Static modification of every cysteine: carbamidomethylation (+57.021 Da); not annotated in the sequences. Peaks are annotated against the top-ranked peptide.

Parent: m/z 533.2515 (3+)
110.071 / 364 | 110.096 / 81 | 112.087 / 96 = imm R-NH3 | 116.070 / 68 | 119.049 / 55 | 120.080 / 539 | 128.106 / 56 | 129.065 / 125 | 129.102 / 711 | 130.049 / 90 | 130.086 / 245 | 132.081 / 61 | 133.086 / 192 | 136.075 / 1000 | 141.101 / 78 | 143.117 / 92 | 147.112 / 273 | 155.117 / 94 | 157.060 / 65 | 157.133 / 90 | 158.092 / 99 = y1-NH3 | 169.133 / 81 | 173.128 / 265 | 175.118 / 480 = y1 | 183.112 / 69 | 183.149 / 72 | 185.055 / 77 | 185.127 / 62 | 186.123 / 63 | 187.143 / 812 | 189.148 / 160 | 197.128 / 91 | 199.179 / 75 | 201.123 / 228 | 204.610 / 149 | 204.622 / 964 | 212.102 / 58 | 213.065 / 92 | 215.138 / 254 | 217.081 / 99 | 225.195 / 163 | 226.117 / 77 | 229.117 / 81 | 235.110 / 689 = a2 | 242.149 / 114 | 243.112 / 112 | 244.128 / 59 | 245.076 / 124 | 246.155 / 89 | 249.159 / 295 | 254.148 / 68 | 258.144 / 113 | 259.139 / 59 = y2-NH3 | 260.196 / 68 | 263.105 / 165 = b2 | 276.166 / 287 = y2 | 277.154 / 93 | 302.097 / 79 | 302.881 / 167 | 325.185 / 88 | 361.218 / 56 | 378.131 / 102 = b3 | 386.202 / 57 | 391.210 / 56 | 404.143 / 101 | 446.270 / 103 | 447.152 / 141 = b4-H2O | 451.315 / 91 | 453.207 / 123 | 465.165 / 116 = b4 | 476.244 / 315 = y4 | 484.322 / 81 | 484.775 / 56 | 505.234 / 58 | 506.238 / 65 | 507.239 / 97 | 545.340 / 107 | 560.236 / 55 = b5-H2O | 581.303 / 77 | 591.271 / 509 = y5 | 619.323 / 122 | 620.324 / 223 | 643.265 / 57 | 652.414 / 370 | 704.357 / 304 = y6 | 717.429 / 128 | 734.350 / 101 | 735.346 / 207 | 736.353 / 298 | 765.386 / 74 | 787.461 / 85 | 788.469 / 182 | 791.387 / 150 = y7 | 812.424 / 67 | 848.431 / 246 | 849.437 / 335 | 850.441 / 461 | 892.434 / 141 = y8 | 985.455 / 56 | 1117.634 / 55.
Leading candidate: M(+31.99)VDSLQTSLDAETR
Confidence: probable, 85%
PTMs: dioxidation on M1
Precursor error: +1.6 ppm
Share of listed intensity explained: 21%
Backbone bonds with an ion: 10 of 13
Order not fixed by the main ion series: M1-V2, L5-Q6, A11-E12

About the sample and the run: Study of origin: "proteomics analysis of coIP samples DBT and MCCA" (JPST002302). Sample origin: Mus musculus. Experimental condition: genotype: wild type; treatment: anti-MCCA antibody pull-down. Protease: trypsin. Acquired on Q Exactive with HCD.